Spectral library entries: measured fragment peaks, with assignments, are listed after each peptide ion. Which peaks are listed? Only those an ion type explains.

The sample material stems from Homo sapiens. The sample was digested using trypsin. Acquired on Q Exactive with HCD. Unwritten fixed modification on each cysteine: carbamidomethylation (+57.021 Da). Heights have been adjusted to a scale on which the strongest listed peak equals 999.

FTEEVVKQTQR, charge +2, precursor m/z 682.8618
101.071 16 imm Q
102.055 38 imm E
112.087 15 imm R-NH3
120.081 278 imm F
175.119 157 y1
201.123 18 int EV-CO
203.102 28 int TE-CO
213.086 34 int TE-H2O
221.128 295 a2
228.170 29 int VK
229.118 27 int EV
231.097 100 int TE
231.112 251 b2-H2O
241.081 38 int EE-H2O
249.123 193 b2
259.092 137 int EE
303.177 50 y2
330.693 27 y5(2+)
340.149 39 int EEV-H2O
342.128 14 int TEE-H2O
358.159 88 int EEV
360.137 74 int TEE
360.155 132 b3-H2O
378.165 95 b3
380.227 46 y6(2+)
404.224 148 y3
429.760 73 y7(2+)
457.230 16 int EEVV
459.206 82 int TEEV
479.212 63 a4
485.276 74 y8-H2O(2+)
489.197 80 b4-H2O
494.281 163 y8(2+)
507.207 293 b4
514.272 31 y4-H2O
515.255 43 y4-NH3
532.282 410 y4
549.797 116 y9-H2O(2+)
558.802 259 y9(2+)
578.279 76 a5
588.264 67 b5-H2O
600.319 43 y10-H2O(2+)
606.276 127 b5
609.326 384 y10(2+)
643.352 44 y5-NH3
660.377 775 y5
673.855 133 precursor-H2O(2+)
687.332 26 b6-H2O
705.342 31 b6
742.418 58 y6-NH3
759.444 999 y6
841.486 25 y7-NH3
858.512 533 y7
943.487 19 b8-H2O
961.501 28 b8
969.545 33 y8-H2O
970.532 29 y8-NH3
987.555 445 y8
1098.588 53 y9-H2O
1116.598 537 y9
1217.646 81 y10
Posterior probability: 0.99

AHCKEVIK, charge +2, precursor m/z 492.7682
110.071 302 imm H
129.102 918 y1-H2O
130.086 537 y1-NH3
133.043 78 imm C(cam)
147.113 917 y1
181.108 240 a2
209.103 999 b2
242.186 28 y2-H2O
260.196 155 y2
289.132 82 int CK
298.096 30 int HC
342.202 27 int EVI
359.265 39 y3
363.172 40 b6(2+)
369.133 135 b3
418.175 95 int CKE
419.714 27 b7(2+)
448.243 30 y7-H2O(2+)
457.249 425 y7(2+)
470.296 25 y4-H2O
483.763 40 precursor-H2O(2+)
488.307 89 y4
497.228 36 b4
517.243 228 int CKEV
608.260 127 b5-H2O
616.403 122 y5
626.269 94 b5
697.343 68 a6
725.339 322 b6
759.411 24 y6-NH3
776.431 819 y6
838.419 190 b7
Posterior probability: 0.99

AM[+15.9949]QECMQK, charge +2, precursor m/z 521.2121
101.071 210 imm Q
102.055 70 imm E
104.053 94 imm M
129.102 755 y1-H2O
130.086 330 y1-NH3
133.043 105 imm C(cam)
147.113 538 y1
155.081 476 b2-CH4SO
219.080 526 b2
257.160 141 y2-H2O
258.145 328 y2-NH3
275.171 193 y2
283.140 106 b3-CH4SO
347.138 89 b3
403.170 63 y6-H2O(2+)
405.143 65 int M[+15.9949]QE
406.211 210 y3
418.138 156 int QEC
453.693 121 y7-CH4SO(2+)
458.167 74 b4-H2O
476.178 134 b4
485.692 162 y7(2+)
489.211 371 precursor-CH4SO(2+)
549.178 68 int QECM
549.219 39 y4-NH3
566.242 559 y4
572.213 98 b5-CH4SO
677.272 86 y5-H2O
695.284 540 y5
703.251 101 b6-CH4SO
805.331 373 y6-H2O
806.316 953 y6-NH3
823.342 999 y6
970.376 30 y7
Posterior probability: 0.99

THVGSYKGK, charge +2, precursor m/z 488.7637
110.072 54 imm H
129.102 588 y1-H2O
130.086 80 y1-NH3
136.075 46 imm Y
147.112 289 y1
186.123 72 y2-H2O
204.134 238 y2
211.118 58 a2
221.102 47 b2-H2O
237.135 64 int HV
239.113 999 b2
292.164 92 int YK
332.227 64 y3
338.180 265 b3
438.239 231 y8(2+)
479.758 57 precursor-H2O(2+)
495.293 48 y4
639.344 520 y6
738.412 849 y7
Posterior probability: 0.99

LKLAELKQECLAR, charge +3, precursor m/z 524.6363
101.071 43 imm Q
101.108 27 imm K
102.055 46 imm E
157.133 125 int LA-CO
173.092 30 int AE-CO
175.119 228 y1
185.128 271 int LA
201.087 117 int AE
215.139 44 int EL-CO
224.175 41 b2-H2O
225.160 78 b2-NH3
242.186 367 b2
243.133 27 int EL
246.156 102 y2
314.170 369 int LAE
337.259 54 b3-H2O
355.270 114 b3
359.239 75 y3
379.684 76 y6-H2O(2+)
427.255 59 int LAEL
442.266 34 int KLAE
444.223 42 y7-NH3(2+)
452.736 234 y7(2+)
486.941 111 y12(3+)
500.764 33 y8-NH3(2+)
509.278 286 y8(2+)
519.269 256 y4
555.349 66 b5
564.794 177 y9-H2O(2+)
573.799 113 y9(2+)
600.805 63 y10-NH3(2+)
609.318 577 y10(2+)
630.303 34 y5-H2O
648.311 467 y5
656.854 56 y11-H2O(2+)
657.347 141 y11-NH3(2+)
665.859 880 y11(2+)
721.394 37 y12-NH3(2+)
729.907 191 y12(2+)
758.358 60 y6-H2O
759.343 139 y6-NH3
776.370 999 y6
887.438 34 y7-NH3
904.464 558 y7
1017.548 253 y8
1146.591 135 y9
1217.627 70 y10
Posterior probability: 0.99

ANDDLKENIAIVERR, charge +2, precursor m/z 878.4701
112.087 55 imm R-NH3
157.108 33 y1-H2O
175.119 415 y1
186.087 31 b2
242.185 12 int LK
301.113 28 b3
313.208 39 y2-H2O
314.192 34 y2-NH3
331.219 266 y2
345.102 14 int NDD
399.113 29 b4-NH3
416.141 134 b4
443.234 29 y3-NH3
460.261 24 y3
485.271 22 int LKEN
485.792 29 y8(2+)
501.228 61 a5
529.223 73 b5
542.304 61 y4-NH3
550.312 25 y9(2+)
559.328 43 y4
605.849 33 y10-NH3(2+)
614.359 119 y10(2+)
655.388 37 y5-NH3
657.316 30 b6
661.897 14 y11-H2O(2+)
662.391 82 y11-NH3(2+)
670.902 960 y11(2+)
719.414 14 y12-H2O(2+)
719.905 81 y12-NH3(2+)
726.424 91 y6-NH3
728.415 743 y12(2+)
743.450 71 y6
768.351 53 b7-H2O
777.413 60 y13-NH3(2+)
785.930 99 y13(2+)
786.359 88 b7
791.416 11 b14(2+)
834.435 43 y14-NH3(2+)
839.514 12 y7-NH3
842.952 11 y14(2+)
843.450 13 y14(2+)+i
856.532 36 y7
869.464 302 precursor-H2O(2+)
869.957 999 precursor-NH3(2+)
900.400 58 b8
953.550 93 y8-NH3
970.576 172 y8
1013.491 67 b9
1081.604 13 y9-H2O
1082.593 141 y9-NH3
1084.515 43 b10
1099.621 96 y9
1197.616 45 b11
1210.692 68 y10-NH3
1227.713 35 y10
1296.671 36 b12
1408.700 12 b13-NH3
1425.718 95 b13
1553.813 12 y13-NH3
1564.792 10 b14-NH3
1581.821 168 b14
Posterior probability: 0.99